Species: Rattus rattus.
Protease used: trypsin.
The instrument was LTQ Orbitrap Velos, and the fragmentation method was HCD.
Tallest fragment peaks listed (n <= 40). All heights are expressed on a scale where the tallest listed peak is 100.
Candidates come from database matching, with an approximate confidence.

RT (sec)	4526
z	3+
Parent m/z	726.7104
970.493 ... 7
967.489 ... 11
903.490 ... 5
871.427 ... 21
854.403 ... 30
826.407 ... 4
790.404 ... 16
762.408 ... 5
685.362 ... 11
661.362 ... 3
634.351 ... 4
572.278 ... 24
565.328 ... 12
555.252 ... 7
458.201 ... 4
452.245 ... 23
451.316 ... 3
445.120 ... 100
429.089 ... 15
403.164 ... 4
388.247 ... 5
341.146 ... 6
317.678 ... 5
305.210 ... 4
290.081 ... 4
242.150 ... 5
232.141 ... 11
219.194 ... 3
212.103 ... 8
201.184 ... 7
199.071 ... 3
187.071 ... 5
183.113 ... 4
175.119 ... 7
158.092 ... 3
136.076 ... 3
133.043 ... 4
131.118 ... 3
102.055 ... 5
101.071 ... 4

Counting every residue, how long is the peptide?
Number of residues: 16.

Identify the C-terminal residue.
Arginine, written R.

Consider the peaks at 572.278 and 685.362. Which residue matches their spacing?
The distance between the peaks is 113.084, which fits the residue mass of leucine or isoleucine (L/I), 113.084.

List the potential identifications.
1. (+304.21)-M(+15.99)LC(+57.02)EILQVGELPNEGR [0.99]

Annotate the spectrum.
  101.071 imm. Q
  102.055 imm. E
  133.043 imm. C(cam)
  158.092 y1-NH3
  175.119 y1
  187.071 int GE
  212.103 int PN
  232.141 y2
  242.150 int LQ
  290.081 int C(+57.02)E
  305.210 tag ion
  341.146 int PNE
  403.164 int LC(+57.02)E
  452.245 b1
  458.201 y4-NH3
  555.252 y5-NH3
  565.328 b2
  572.278 y5
  661.362 b3-CH4SO
  685.362 y6
  790.404 b4-CH4SO
  826.407 a4
  854.403 b4
  871.427 y8
  903.490 b5-CH4SO
  967.489 b5
  970.493 y9

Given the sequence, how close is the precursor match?
-1.5 ppm, based on a calculated m/z of 726.7115.

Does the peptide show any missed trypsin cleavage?
It has none.